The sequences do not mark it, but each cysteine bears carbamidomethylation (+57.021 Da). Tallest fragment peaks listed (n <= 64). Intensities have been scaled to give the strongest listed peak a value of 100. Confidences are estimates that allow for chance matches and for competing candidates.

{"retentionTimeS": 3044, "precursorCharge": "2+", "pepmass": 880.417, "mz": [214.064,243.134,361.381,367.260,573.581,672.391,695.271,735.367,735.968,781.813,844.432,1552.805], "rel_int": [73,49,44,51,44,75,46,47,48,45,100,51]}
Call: IETDNDEVGDPLTDVK, tentative, 60%
Precursor neutral mass: 1758.819 Da
Ions assigned: 243.134 = b2; 672.391 = y6; 844.432 = y8

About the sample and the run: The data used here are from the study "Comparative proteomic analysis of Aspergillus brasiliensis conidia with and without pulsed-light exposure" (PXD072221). Species of origin: Aspergillus brasiliensis CBS 101740. The sample: strain: CBS 101740; material: conidia; treatment: untreated control; dose: 0 J/cm2. The proteins underwent trypsin digestion. Acquisition was done on Q Exactive HF.